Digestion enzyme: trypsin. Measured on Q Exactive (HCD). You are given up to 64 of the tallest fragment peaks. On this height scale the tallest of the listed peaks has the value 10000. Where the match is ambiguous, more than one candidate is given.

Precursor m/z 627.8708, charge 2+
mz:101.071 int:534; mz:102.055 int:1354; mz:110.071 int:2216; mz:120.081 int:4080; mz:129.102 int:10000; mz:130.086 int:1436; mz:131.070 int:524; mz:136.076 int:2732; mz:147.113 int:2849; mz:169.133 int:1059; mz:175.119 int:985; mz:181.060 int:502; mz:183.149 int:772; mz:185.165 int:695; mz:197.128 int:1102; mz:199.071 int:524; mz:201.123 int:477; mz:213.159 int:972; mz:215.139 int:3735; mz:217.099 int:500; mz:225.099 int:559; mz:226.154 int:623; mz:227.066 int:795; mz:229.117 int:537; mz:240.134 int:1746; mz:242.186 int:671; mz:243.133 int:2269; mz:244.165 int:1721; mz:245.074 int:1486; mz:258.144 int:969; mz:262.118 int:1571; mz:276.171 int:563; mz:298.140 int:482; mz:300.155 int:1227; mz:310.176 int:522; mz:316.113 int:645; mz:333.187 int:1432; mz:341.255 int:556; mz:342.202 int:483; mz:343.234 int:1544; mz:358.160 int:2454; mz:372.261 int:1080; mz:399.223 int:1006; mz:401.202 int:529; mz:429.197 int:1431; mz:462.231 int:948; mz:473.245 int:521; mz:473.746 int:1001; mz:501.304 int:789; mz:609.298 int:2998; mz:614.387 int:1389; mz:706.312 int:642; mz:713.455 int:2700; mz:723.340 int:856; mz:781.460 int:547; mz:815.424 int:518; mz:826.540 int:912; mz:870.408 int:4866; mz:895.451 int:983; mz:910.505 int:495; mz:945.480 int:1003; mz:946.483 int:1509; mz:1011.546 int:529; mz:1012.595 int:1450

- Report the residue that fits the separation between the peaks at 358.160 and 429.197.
  The distance between the peaks is 71.037, which fits the residue mass of alanine (A), 71.037.

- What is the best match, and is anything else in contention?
  LEDAIVIEKPK (99%)

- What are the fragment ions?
  147.113 is y1, 244.165 is y2, 372.261 is y3, 501.304 is y4, 614.387 is y5, 713.455 is y6, 826.540 is y7, 1012.595 is y9, 243.133 is b2, 358.160 is b3, 429.197 is b4, 129.102 is y1-H2O, 130.086 is y1-NH3, 226.154 is y2-H2O, 215.139 is a2, 401.202 is a4, 300.155 is internal-DAI, 316.113 is internal-EDA, 342.202 is internal-VIE, 399.223 is internal-DAIV, 102.055 is imm. E

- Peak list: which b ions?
  b2, b3 and b4.

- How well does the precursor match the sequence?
  The theoretical value, m/z 627.8688, yields a relative error of +3.1 ppm.

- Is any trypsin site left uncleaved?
  None.